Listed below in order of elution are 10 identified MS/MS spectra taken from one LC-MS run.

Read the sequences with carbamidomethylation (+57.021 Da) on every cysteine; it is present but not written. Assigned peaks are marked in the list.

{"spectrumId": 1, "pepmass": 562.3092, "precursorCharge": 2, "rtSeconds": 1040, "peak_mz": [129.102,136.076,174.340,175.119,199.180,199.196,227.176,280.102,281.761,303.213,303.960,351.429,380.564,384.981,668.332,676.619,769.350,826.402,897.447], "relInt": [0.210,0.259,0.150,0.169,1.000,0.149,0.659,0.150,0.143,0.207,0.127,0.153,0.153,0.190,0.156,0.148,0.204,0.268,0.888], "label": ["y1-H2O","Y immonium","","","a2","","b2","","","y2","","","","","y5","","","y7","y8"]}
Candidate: ILASASYDRK
Estimated confidence: 90%
Precursor neutral mass: 1122.604 Da

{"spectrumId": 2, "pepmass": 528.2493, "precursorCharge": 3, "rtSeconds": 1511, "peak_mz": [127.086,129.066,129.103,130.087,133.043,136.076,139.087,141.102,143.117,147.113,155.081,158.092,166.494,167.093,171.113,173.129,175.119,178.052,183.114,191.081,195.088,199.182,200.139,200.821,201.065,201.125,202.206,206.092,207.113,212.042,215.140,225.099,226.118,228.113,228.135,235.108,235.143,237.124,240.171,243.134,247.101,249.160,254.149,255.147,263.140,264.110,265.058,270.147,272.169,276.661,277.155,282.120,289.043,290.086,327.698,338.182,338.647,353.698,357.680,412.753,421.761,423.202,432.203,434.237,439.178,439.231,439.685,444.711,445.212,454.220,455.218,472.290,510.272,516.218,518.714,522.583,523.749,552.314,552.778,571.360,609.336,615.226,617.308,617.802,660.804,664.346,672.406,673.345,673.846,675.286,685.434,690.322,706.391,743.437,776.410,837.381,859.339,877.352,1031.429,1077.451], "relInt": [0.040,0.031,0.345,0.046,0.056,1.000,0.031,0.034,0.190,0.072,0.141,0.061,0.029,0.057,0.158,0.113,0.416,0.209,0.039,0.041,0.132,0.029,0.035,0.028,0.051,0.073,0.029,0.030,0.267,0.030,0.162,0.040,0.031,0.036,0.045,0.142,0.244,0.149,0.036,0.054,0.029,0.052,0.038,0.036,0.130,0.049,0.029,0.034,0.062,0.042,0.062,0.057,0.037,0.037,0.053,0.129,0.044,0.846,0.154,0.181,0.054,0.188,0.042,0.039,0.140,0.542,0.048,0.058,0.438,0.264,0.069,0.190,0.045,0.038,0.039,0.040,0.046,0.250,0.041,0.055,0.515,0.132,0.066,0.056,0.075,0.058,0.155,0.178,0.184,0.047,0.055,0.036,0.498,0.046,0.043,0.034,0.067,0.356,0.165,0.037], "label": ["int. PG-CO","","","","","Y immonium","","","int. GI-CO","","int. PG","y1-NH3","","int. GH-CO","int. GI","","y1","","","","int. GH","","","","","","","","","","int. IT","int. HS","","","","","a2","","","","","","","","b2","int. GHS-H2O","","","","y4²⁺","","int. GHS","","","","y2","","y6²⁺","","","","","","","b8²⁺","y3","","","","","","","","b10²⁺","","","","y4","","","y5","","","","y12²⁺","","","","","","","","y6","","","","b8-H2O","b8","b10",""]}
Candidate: YVGHSMSDPGITYR
Estimated confidence: 99%
Precursor neutral mass: 1581.726 Da

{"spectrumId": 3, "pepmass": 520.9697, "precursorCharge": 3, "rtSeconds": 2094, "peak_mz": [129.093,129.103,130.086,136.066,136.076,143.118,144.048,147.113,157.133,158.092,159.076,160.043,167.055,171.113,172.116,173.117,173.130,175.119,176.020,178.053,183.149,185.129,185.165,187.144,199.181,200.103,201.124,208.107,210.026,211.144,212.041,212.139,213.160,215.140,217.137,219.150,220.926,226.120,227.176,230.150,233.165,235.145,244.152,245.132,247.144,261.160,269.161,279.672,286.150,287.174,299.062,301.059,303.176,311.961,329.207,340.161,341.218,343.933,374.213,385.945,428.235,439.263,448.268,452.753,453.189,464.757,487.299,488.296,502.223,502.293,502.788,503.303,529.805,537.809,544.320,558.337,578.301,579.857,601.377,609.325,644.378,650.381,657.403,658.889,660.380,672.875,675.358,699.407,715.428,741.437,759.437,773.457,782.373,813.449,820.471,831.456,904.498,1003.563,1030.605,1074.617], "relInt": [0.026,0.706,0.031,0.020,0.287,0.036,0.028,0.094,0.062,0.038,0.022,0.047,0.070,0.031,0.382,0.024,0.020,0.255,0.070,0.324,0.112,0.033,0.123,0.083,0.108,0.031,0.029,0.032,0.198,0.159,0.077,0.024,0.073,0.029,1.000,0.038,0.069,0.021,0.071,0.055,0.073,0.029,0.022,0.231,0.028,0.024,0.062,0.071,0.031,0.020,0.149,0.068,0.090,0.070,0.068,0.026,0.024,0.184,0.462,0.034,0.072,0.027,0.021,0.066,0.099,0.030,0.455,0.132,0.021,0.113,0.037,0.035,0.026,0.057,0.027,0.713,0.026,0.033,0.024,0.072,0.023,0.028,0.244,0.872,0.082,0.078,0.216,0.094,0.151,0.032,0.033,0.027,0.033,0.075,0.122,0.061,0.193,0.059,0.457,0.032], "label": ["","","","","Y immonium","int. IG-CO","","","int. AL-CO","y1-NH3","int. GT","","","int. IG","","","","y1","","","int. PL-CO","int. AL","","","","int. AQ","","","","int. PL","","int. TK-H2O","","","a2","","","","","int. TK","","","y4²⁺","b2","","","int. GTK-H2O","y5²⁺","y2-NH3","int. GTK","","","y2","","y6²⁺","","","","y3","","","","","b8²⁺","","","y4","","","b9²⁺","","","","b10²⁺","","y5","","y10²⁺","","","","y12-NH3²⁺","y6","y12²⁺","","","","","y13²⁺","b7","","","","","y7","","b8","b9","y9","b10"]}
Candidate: MIGTKPLYVALAQR
Estimated confidence: 99%
Precursor neutral mass: 1559.887 Da

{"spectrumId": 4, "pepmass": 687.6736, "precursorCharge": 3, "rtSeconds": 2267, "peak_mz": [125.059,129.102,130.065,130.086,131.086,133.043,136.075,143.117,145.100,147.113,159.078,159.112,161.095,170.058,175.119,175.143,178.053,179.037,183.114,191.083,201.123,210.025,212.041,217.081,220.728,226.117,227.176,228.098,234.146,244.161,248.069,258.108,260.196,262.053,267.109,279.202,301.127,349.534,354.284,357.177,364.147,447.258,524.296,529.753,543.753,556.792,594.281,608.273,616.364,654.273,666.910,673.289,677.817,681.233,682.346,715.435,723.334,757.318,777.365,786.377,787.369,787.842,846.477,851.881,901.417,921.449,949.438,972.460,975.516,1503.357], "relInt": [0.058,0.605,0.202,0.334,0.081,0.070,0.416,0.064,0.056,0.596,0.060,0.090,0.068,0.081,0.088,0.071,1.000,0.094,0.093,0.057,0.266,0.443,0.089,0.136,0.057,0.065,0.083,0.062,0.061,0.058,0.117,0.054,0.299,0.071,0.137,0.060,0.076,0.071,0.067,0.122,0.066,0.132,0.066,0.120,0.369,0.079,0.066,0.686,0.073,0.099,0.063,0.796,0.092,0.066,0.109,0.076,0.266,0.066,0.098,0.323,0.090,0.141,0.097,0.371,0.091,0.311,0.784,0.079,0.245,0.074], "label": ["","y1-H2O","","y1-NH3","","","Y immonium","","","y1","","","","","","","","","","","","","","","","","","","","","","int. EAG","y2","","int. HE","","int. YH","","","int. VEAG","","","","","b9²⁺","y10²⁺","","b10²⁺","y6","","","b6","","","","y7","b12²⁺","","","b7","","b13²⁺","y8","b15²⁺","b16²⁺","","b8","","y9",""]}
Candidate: TREGNDLYHEMVEAGVIK
Estimated confidence: 99%
Precursor neutral mass: 2059.999 Da

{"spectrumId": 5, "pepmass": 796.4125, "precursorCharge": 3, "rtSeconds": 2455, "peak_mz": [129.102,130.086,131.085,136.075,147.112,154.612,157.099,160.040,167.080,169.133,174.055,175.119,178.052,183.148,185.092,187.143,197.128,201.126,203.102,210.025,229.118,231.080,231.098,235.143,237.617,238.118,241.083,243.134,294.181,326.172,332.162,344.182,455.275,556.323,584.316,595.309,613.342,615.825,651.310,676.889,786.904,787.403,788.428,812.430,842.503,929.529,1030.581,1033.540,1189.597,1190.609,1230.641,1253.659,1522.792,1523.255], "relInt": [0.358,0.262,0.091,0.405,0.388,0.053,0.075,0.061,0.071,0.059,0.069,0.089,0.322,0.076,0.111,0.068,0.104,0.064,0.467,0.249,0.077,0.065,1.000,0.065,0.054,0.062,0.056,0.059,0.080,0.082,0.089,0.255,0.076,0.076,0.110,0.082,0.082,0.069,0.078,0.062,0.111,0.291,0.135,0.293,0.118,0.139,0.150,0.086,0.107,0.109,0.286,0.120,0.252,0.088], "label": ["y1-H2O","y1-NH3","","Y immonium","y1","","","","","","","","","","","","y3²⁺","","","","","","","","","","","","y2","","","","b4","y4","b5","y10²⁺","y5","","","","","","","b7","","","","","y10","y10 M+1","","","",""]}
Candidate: RIGQEVEATTLGDEFKGYVFK
Estimated confidence: 90%
Precursor neutral mass: 2386.216 Da

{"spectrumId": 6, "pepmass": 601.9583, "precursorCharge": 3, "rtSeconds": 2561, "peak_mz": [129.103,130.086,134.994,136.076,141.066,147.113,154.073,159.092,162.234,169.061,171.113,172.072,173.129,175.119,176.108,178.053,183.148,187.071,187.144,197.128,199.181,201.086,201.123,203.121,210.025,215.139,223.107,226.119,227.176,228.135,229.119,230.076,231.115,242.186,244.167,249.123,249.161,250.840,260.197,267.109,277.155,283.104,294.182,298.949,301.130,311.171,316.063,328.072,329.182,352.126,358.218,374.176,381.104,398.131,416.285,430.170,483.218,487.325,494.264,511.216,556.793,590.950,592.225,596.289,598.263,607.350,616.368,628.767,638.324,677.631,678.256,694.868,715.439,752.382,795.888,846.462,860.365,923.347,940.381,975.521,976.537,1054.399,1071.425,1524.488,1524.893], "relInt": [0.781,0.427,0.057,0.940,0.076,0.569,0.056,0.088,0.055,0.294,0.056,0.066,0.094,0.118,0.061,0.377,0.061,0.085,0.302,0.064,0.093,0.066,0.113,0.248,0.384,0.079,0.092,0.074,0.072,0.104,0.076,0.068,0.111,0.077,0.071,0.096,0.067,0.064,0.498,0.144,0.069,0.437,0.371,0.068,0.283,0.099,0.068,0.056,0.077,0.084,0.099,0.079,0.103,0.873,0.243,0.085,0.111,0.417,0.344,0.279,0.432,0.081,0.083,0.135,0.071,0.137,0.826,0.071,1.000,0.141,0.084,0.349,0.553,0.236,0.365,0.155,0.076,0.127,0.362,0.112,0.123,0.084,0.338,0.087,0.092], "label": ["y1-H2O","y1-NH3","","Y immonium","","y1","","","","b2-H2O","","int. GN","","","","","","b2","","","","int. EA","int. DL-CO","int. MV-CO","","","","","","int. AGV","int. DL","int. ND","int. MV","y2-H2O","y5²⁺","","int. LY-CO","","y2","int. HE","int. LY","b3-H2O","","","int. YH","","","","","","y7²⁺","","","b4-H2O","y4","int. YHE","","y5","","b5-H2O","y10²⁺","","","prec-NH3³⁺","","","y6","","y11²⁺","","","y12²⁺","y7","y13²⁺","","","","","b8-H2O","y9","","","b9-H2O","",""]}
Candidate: EGNDLYHEMVEAGVIK
Estimated confidence: 99%
Precursor neutral mass: 1802.853 Da

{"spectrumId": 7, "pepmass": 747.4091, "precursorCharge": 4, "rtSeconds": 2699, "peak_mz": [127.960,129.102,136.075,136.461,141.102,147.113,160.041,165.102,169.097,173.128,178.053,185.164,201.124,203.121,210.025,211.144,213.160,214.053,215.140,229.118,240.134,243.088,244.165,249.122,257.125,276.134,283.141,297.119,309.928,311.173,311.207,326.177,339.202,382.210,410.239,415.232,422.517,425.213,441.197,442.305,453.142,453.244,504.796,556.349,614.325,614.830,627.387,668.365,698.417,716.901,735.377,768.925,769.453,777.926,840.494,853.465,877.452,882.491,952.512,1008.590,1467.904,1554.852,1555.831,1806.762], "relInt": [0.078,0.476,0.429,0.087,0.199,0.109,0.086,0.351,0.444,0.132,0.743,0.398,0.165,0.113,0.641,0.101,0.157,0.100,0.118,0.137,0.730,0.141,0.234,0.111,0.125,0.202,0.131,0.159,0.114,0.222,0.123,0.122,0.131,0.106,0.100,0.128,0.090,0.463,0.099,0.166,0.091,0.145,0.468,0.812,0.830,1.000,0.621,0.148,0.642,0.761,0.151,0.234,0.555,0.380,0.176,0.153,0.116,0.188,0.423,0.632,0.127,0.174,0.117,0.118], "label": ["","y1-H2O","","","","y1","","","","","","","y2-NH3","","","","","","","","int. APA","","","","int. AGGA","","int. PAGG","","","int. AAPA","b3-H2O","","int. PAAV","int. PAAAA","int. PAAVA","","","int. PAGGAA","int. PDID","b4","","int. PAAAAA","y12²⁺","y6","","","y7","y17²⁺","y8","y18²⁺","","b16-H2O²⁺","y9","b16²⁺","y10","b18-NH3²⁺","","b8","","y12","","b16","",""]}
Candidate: KLSIPDIDLSSLGSGAPAGGAAPAAAAAPAAVAK
Estimated confidence: 90%
Precursor neutral mass: 2985.607 Da

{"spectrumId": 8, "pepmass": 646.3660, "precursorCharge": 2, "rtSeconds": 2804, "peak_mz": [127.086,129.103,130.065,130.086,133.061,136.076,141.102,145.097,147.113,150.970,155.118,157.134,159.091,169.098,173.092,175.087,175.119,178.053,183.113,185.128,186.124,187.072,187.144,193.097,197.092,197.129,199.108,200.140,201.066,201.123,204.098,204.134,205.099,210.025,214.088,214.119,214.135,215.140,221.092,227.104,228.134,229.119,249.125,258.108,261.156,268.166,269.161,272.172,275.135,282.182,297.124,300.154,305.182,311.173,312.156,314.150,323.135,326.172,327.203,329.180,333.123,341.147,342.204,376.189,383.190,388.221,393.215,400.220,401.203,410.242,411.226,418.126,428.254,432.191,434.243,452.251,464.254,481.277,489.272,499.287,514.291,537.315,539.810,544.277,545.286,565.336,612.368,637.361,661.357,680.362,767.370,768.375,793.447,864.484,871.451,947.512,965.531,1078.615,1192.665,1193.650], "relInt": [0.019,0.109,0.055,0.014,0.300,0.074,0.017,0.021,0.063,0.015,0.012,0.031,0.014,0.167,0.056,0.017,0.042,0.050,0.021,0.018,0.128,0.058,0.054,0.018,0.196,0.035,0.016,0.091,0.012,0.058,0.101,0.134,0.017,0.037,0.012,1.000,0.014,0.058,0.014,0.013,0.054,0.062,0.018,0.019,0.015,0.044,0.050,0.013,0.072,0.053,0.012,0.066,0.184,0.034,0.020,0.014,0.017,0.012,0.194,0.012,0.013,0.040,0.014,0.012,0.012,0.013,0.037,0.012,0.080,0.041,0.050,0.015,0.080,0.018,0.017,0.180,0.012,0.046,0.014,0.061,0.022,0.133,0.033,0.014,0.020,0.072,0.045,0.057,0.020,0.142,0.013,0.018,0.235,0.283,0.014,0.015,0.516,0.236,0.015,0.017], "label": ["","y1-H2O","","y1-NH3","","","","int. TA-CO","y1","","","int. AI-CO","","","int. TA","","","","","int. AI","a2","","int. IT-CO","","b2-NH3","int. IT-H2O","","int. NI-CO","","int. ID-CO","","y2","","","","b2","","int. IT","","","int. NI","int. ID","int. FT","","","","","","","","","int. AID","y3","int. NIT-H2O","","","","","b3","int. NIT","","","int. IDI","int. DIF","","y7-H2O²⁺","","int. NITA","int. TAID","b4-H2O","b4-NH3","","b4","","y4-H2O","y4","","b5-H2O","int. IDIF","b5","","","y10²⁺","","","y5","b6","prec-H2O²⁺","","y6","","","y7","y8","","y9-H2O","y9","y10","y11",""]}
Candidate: VNITAIDIFTGK
Estimated confidence: 99%
Precursor neutral mass: 1290.717 Da

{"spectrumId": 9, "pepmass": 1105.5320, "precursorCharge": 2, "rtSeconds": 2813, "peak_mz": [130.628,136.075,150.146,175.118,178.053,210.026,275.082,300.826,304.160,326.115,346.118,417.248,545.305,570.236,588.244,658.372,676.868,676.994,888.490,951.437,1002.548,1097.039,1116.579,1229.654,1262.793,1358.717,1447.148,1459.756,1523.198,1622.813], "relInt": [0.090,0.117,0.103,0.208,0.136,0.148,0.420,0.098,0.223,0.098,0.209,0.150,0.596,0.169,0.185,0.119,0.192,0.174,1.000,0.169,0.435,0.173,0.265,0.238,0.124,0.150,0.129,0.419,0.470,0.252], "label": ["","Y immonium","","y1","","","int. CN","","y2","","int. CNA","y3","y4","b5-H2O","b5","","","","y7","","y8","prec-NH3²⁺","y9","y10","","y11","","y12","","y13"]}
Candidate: EICNAYTELNNPFVQIER
Estimated confidence: 99%
Precursor neutral mass: 2209.049 Da

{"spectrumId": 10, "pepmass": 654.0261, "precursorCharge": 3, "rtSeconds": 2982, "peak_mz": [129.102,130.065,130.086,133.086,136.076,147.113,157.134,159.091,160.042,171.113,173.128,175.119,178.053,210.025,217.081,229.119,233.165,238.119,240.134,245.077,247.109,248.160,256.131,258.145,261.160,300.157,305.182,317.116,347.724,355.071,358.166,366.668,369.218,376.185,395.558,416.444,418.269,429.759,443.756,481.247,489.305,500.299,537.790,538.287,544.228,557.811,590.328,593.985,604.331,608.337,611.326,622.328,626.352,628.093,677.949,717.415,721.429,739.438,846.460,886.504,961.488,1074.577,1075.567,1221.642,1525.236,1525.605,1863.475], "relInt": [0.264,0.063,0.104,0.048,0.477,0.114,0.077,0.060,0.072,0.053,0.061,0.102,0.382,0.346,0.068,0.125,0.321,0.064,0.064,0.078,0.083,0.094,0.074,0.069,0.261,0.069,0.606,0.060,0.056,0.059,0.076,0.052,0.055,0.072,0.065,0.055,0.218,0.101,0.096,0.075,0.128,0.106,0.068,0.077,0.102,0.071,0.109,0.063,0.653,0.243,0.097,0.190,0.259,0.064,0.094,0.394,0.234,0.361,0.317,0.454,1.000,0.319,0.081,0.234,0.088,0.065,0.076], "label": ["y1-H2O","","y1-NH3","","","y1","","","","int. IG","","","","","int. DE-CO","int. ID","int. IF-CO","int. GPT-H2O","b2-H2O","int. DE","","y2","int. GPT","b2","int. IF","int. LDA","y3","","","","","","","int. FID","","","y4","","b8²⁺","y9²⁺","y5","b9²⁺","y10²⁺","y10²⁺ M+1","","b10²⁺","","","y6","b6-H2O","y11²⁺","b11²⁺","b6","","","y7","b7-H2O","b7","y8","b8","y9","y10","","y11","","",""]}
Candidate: EKGPTIIFIDELDAIGTK
Estimated confidence: 99%
Precursor neutral mass: 1959.056 Da

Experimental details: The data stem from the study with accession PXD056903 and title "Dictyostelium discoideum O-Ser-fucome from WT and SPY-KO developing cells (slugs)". Sample origin: Dictyostelium discoideum. Anti-FOS antibody bead immunoprecipitation from CHAPS lysate, elution with methylfucoside in urea, reduction, alkylation, LysC/trypsin digestion, C18 cleanup; nanoLC 75 min gradient, Q Exactive Plus, stepped HCD, top 20. Recorded for this sample: strain: AX3; genotype: wild type; treatment: immunoprecipitation with anti-O-Ser-fucose antibody; extract: anti-FOS immunoprecipitate. Proteins were digested with trypsin. Precursors were fragmented using HCD; instrument: Q Exactive Plus.